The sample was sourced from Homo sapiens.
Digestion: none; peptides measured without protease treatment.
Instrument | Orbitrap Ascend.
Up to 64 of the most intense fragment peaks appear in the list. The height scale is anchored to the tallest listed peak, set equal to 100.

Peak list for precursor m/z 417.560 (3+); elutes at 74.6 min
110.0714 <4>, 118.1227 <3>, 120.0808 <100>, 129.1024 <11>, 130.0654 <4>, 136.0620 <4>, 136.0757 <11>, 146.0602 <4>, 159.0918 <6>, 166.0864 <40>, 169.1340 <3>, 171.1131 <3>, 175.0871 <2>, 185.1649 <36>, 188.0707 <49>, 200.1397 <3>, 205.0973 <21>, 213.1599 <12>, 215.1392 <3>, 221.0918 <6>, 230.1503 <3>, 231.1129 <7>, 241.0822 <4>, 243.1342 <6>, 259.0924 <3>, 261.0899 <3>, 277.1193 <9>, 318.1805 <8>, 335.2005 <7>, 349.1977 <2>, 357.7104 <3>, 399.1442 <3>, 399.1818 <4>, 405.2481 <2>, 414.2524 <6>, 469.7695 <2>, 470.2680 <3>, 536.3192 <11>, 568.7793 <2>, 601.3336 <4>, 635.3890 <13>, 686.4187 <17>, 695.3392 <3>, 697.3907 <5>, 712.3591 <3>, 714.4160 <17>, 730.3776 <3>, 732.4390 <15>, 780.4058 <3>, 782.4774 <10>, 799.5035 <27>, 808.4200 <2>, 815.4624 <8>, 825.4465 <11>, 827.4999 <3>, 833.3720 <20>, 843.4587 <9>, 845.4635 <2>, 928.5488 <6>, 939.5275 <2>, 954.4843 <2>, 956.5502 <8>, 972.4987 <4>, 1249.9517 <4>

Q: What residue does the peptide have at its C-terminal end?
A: That is phenylalanine (F).

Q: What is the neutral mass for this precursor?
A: Neutral mass: 1249.658 Da; formula: (m/z − 1.00728) × 3.

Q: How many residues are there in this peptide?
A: Peptide length = 10 residues.

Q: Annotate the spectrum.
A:
y1 166.0864
b2 230.1503
b5 601.3336
b6 714.4160
b6 2+ 357.7104
b7 827.4999
b7 2+ 414.2524
b8 956.5502
y2-H2O 277.1193
b3-NH3 2+ 171.1131
b4-NH3 470.2680
b6-NH3 697.3907
b6-NH3 2+ 349.1977
b7-H2O 2+ 405.2481
b8-NH3 939.5275
b8-H2O 2+ 469.7695
a6 686.4187
a7 799.5035
a8 928.5488
Imm-F 120.0808

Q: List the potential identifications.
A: KTKENILEEF
Conf.: 99%

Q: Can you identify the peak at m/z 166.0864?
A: You are looking at y1 at m/z 166.0864, which corresponds to the last residue (F), charge 1+.

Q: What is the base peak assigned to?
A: The peak at m/z 120.0808 is assigned to Imm-F, which represents the immonium ion of phenylalanine.